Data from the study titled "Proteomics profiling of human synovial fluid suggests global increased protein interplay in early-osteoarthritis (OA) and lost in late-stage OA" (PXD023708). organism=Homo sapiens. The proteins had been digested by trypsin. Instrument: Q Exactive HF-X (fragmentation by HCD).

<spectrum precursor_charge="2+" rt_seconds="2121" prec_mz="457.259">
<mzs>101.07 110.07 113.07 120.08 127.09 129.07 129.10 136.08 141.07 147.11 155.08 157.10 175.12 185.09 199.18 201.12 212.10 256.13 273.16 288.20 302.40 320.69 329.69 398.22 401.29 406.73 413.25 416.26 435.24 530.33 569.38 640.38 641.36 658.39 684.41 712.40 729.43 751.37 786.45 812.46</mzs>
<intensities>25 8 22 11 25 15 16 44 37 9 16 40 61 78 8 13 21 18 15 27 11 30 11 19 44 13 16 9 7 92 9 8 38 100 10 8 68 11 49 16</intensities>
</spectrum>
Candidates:
* [Delta:H(2)C(2)]-TGAQELLR - fair
Precursor neutral mass: 912.503 Da
Fragment annotation: imm Q (101.07) | int GA (129.07) | a2 (157.10) | y1 (175.12) | b2 (185.09) | b3 (256.13) | y2 (288.20) | y5-H2O 2+ (320.69) | y5 2+ (329.69) | y3 (401.29) | y4 (530.33) | y5-H2O (640.38) | y5-NH3 (641.36) | y5 (658.39) | y6-NH3 (712.40) | y6 (729.43) | y7 (786.45)